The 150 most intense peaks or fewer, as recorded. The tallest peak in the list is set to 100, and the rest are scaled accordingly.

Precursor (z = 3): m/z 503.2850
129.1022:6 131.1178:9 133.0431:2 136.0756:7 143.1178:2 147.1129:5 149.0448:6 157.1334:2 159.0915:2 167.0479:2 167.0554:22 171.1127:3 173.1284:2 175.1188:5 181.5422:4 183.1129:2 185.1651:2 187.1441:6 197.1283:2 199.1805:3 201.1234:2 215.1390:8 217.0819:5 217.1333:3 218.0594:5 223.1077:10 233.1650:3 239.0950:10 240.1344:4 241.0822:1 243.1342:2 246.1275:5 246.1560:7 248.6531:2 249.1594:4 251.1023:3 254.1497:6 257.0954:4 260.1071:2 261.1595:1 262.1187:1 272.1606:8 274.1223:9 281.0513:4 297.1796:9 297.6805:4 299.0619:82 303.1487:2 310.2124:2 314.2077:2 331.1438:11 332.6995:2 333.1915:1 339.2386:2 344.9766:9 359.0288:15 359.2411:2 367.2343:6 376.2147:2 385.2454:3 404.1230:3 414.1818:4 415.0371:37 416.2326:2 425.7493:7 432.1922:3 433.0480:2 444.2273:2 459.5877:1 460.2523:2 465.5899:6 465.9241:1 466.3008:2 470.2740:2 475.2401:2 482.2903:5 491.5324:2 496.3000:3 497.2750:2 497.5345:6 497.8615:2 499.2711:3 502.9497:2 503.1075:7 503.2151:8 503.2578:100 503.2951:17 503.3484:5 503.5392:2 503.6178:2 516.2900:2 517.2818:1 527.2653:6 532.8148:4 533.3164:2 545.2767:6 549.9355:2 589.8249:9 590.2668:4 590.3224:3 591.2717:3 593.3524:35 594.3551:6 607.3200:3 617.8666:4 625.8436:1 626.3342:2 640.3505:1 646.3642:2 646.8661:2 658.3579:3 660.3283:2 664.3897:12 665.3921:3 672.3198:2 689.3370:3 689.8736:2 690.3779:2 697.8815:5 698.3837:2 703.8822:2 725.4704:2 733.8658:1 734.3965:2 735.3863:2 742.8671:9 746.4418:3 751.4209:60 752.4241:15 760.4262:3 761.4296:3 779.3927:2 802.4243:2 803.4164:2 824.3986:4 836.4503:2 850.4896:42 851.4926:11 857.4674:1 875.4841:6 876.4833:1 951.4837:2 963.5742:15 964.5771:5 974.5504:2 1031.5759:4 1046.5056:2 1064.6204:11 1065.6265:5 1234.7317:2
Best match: IC(cam)GLTLVSAPHLAR 99%
Theoretical neutral mass: 1506.8341 Da; Explained intensity: 39%; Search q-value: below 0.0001
Assignments:
ion	m/z
y1+ +R	175.1188
y2+ +A	246.1560
y3+ +L	359.2411
y4+ +H	496.3000
y4++	248.6531
y5+ +P	593.3524
y5++	297.1796
y6+ +A	664.3897
y6++	332.6995
y7+ +S	751.4209
y7++	376.2147
y8+ +V	850.4896
y8++	425.7493
y9+ +L	963.5742
y9++	482.2903
y10+ +T	1064.6204
y10++	532.8148
y12+ +GL	1234.7317
y12++	617.8666
y13++ +C(cam)	697.8815
y13+++	465.5899
b2+ +IC(cam)	274.1223
b3+ +G	331.1438
b4+ +L	444.2273
b5+ +T	545.2767
b6+ +L	658.3579
y7-NH3+	734.3965
b5-H2O+	527.2653
b6-H2O+	640.3505
a2+	246.1275
a3+	303.1487
a4+	416.2326
a5+	517.2818
internal-GLT-H2O	254.1497
internal-GLT	272.1606
internal-TLV	314.2077
internal-GLTL	385.2454
internal-C(cam)GLT	432.1922
imm(C(cam))	133.0431
y5++ isotope	297.6805
y13+++ isotope	465.9241
y10++ isotope	533.3164
y5+ isotope	594.3551
y6+ isotope	665.3921
y13++ isotope	698.3837
y7+ isotope	752.4241
y8+ isotope	851.4926
y9+ isotope	964.5771
y10+ isotope	1065.6265
Probable co-eluting peptide: TDIFGVEETAIGKK [z=3] - y1+ 147.1129, b2+ 217.0819, y7+ 746.4418, y8+ 875.4841, y9+ 974.5504, y10+ 1031.5759

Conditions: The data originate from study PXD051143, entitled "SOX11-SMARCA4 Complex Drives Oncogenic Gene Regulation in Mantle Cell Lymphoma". Source species: Homo sapiens. The sample: strain: JVM2; material: nuclear protein extract; genotype: BioID2 only (control); treatment: doxycycline 0.1 ug/mL and biotin 50 uM; time: 24 h; extract: streptavidin pull-down of biotinylated proteins. Protein digestion was performed with trypsin. Instrument and fragmentation method: Orbitrap Fusion Lumos, HCD.